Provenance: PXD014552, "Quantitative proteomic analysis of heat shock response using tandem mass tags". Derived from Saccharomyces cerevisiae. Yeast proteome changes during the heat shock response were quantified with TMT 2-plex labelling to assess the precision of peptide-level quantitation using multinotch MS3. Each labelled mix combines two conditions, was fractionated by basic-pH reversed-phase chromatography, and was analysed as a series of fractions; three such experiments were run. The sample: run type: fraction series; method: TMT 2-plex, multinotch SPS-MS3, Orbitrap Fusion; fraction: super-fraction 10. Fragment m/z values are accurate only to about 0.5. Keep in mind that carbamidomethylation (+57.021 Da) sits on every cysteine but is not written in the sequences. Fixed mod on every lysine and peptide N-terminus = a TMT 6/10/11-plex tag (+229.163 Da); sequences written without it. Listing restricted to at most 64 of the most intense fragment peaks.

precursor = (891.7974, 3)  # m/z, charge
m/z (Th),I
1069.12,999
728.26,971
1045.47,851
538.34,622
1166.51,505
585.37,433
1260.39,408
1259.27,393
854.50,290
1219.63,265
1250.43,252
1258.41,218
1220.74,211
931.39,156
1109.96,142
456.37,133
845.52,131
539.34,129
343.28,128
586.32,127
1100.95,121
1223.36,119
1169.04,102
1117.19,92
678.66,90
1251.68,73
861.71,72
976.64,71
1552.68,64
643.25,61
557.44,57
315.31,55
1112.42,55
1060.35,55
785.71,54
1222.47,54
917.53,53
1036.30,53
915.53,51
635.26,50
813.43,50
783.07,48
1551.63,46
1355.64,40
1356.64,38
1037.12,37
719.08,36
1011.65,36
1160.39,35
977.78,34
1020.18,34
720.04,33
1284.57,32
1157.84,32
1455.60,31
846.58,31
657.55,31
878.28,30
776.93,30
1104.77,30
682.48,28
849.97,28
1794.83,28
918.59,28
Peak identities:
m/z 315.31: a1
m/z 343.28: b1
m/z 456.37: b2
m/z 538.34: y4
m/z 539.34: y4 isotope
m/z 557.44: a3
m/z 585.37: b3
m/z 586.32: b3 isotope
m/z 635.26: y5-H2O
m/z 678.66: y9++
m/z 682.48: b4
m/z 719.08: y10-H2O++
m/z 728.26: y10++
m/z 785.71: y11++
m/z 813.43: y6
m/z 845.52: b5
m/z 846.58: b5 isotope
m/z 931.39: b12++
m/z 976.64: b6
m/z 977.78: b6 isotope
m/z 1045.47: y15++
m/z 1100.95: y16-NH3++ or y16-H2O++
m/z 1109.96: y16++
m/z 1166.51: y17++
m/z 1169.04: b16++
m/z 1219.63: b8
m/z 1220.74: b8 isotope
m/z 1250.43: b17++
m/z 1284.57: y8
m/z 1355.64: y9
m/z 1356.64: y9 isotope
Leading candidate: ILEPYMQDVANKCDSLYR - very high, 99%
Modifications: only the fixed ones
Mass error: -0.2 ppm
Explained intensity: 62%
Protein: Vacuolar-sorting protein BRO1 (BRO1, P48582)
Location: 347-364
Measured neutral mass: 2672.370 Da